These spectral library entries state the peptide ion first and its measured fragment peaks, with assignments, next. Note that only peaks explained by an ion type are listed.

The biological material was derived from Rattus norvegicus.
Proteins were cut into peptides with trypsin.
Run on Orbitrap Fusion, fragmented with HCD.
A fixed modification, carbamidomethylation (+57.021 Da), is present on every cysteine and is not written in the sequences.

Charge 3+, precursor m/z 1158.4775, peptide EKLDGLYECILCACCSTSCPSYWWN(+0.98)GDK
129.10/13.5 "y1-H2O"
133.04/24.4 "imm(C(cam))"
136.08/14.1 "imm(Y)"
319.16/17.8 "y3"
434.19/58.6 "y4"
620.27/66.0 "y5"
806.34/51.7 "y6"
969.41/15.1 "y7"
1056.45/12.9 "y8"
1108.50/16.5 "b9"
1153.49/100.0 "y9"
1221.59/21.3 "b10"
1313.53/27.0 "y10"
1334.67/23.8 "b11"
1400.57/29.3 "y11"
1501.62/16.5 "y12"
1588.66/17.7 "y13"
Estimated probability: 0.98

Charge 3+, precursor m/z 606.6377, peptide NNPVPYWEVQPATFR
120.08/4.3 "imm(F)"
136.08/3.6 "imm(Y)"
159.09/23.2 "imm(W)"
169.13/8.5 "internal PV-CO"
175.12/5.0 "y1"
197.13/3.2 "internal PV"
212.07/9.2 "b2-NH3"
228.13/6.8 "internal VQ"
229.09/16.9 "b2"
233.13/7.3 "internal PY-CO"
261.12/7.9 "internal PY"
296.17/12.3 "y5++"
316.13/4.5 "internal WE"
326.15/9.0 "b3"
351.19/7.1 "y6-H2O++"
397.22/7.4 "a4"
408.19/5.6 "b4-NH3"
423.24/4.2 "y3"
425.21/13.1 "b4"
447.20/8.0 "internal PYW"
494.27/6.5 "y4"
574.30/4.4 "y5-NH3"
576.24/18.3 "internal PYWE"
591.32/100.0 "y5"
675.31/6.7 "internal PYWEV"
685.33/8.2 "b6"
697.35/3.8 "y11++"
702.36/9.5 "y6-NH3"
719.38/30.9 "y6"
772.37/5.2 "internal PVPYWE"
803.37/3.4 "internal PYWEVQ"
818.45/17.5 "y7"
854.38/4.4 "b7-NH3"
871.41/6.6 "b7"
947.49/9.3 "y8"
983.43/4.4 "b8-NH3"
1000.45/7.8 "b8"
1133.57/7.3 "y9"
Estimated probability: 0.99